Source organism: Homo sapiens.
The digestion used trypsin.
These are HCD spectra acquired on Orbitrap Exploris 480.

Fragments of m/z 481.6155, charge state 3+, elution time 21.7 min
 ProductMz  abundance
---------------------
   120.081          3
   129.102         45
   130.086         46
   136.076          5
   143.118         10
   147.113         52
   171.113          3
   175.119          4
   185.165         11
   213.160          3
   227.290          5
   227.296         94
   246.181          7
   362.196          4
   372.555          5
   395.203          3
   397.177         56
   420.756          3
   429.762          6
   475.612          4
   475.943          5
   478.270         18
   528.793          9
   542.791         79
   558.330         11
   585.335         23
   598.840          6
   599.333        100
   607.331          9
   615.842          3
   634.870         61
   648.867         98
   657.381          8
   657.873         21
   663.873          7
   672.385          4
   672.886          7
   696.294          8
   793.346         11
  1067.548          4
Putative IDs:
- VIDRLSRDELVK | 99%
Modified residues: none; Formula: C62H111N19O20; Monoisotopic mass: 1441.8253 Da; Precursor mass error: -0.4 ppm; Intensity explained: 60%; Bonds covered: 8 of 11; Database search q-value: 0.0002; Protein: Collagen alpha-1(VI) chain (COL6A1, P12109); Position in protein: 641-652; Taxon: Homo sapiens; Order taken from the database: R4-R7
Labelled peaks: y1-H2O = 129.102, y1-NH3 = 130.086, y1 = 147.113, a2 = 185.165, b2 = 213.160, y2 = 246.181, y9 3+ = 372.555, b7 2+ = 420.756, parent-H2O 3+ = 475.612, parent-NH3 3+ = 475.943, b8 2+ = 478.270, b9 2+ = 542.791, y9 2+ = 558.330, b10 2+ = 599.333, y10-NH3 2+ = 607.331, y10 2+ = 615.842, b11 2+ = 648.867, y11-NH3 2+ = 663.873, y11 2+ = 672.385, b9-NH3 = 1067.548